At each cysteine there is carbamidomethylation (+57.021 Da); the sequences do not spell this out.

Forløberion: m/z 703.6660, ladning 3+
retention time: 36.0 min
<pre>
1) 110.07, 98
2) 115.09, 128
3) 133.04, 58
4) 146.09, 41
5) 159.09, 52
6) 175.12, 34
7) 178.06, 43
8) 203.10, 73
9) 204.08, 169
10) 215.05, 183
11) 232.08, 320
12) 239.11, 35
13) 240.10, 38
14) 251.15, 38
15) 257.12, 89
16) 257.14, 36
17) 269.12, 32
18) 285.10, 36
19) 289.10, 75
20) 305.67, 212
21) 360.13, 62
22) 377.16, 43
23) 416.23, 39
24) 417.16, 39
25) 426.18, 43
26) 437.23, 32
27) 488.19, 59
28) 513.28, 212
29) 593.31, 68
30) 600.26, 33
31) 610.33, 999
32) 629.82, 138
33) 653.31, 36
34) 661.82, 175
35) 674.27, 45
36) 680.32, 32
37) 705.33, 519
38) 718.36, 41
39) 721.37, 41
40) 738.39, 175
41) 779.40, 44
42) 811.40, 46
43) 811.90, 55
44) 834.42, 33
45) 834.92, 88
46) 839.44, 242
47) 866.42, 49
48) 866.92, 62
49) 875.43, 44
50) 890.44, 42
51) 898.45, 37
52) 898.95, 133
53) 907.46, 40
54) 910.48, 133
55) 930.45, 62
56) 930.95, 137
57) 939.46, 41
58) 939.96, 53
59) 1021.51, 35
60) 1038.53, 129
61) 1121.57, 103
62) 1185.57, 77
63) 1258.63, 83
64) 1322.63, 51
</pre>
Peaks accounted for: 110.07 = imm H, 133.04 = imm C(cam), 159.09 = imm W, 175.12 = y1, 204.08 = a2, 232.08 = b2, 251.15 = int. IH, 257.12 = int. QQ, 257.14 = y5++, 285.10 = int. HM(+15.99), 289.10 = int. CQ, 305.67 = y6++, 360.13 = b3, 416.23 = y4, 417.16 = int. CQQ, 437.23 = int. WIH, 488.19 = b4, 513.28 = y5, 593.31 = y6-NH3, 600.26 = b9++, 610.33 = y6, 629.82 = y12-CH4SO++, 653.31 = y12-NH3++, 661.82 = y12++, 674.27 = b5, 718.36 = y13++, 721.37 = y7-NH3, 738.39 = y7, 779.40 = y14-CH4SO++, 811.40 = y14++, 811.90 = y14++ iso1, 839.44 = y8, 866.42 = y15-H2O++, 866.92 = y15-NH3++, 875.43 = y15++, 907.46 = y16-CH4SO++, 910.48 = y9, 930.45 = y16-H2O++, 930.95 = y16-NH3++, 939.46 = y16++, 939.96 = y16++ iso1, 1021.51 = y10-NH3, 1038.53 = y10, 1121.57 = y11-CH4SO, 1185.57 = y11, 1258.63 = y12-CH4SO, 1322.63 = y12
Sequence: ACQQWIHM(+15.99)QATQPPSGPR (99%)
Molecular formula: C89H137N29O27S2 | Theoretical neutral mass: 2107.9680 Da | Precursor error: +3.9 ppm | Share of listed intensity explained: 76% | Cleavages seen: 14 of 17 | Neutral mass: 2107.976 Da

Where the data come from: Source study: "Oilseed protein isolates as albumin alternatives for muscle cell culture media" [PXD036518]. Alkaline extraction (pH 12.5), acid precipitation (pH 4.5), resolubilization at pH 7.2, 3 kDa ultrafiltration; DTT/IAA, S-trap trypsin digestion; nanoLC C18 100-min gradient, Orbitrap Exploris 480 DDA. Conditions of this sample: organism: Brassica napus; material: rapeseed protein isolate; extract: alkaline extraction, acid precipitation, soluble at pH 7.2, ultrafiltration 3 kDa. Peptides were generated by digestion with trypsin. Tandem mass spectra were obtained on Orbitrap Exploris 480 by means of HCD fragmentation.